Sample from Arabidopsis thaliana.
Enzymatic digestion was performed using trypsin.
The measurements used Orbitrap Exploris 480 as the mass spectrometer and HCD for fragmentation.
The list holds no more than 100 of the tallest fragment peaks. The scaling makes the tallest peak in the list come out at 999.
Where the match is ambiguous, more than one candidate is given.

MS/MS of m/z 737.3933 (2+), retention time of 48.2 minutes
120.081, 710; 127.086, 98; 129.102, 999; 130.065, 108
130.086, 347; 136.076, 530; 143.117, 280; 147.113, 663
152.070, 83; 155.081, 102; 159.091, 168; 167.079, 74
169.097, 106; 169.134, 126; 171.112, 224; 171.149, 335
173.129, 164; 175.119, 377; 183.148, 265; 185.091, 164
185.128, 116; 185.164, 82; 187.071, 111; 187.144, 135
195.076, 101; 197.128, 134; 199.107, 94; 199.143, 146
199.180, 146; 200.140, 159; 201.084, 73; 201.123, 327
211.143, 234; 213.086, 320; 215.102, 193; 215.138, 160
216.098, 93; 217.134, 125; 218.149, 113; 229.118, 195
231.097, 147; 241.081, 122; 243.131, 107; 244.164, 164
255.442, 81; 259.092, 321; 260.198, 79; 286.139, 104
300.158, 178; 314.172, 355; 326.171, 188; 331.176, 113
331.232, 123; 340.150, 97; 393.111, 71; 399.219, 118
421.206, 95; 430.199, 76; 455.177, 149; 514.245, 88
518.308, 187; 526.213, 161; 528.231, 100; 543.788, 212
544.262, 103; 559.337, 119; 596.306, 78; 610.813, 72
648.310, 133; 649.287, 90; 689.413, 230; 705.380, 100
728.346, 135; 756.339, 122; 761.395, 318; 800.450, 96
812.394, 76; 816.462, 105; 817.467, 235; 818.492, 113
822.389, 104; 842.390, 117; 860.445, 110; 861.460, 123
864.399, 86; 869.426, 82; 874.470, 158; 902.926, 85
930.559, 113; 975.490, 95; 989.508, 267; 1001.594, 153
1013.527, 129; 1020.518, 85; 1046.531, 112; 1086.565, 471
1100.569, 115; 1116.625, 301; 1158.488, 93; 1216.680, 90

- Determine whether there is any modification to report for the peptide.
  No modification to report.

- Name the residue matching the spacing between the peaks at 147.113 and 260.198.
  The observed gap, 113.085, agrees with the residue mass of leucine or isoleucine (L/I), 113.084.

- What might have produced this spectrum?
  EEVDALQSVATALK (almost certain)

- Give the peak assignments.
  - 129.102: y1-H2O
- 130.086: y1-NH3
- 147.113: y1
- 231.097: a2
- 241.081: b2-H2O
- 259.092: b2
- 260.198: y2
- 331.232: y3
- 340.150: b3-H2O
- 455.177: b4-H2O
- 526.213: b5-H2O
- 689.413: y7
- 800.450: y8-NH3
- 817.467: y8
- 930.559: y9
- 1001.594: y10
- 1116.625: y11

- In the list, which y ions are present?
  y1, y2, y3, y7, y8, y9, y10 and y11.

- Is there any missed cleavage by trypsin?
  No.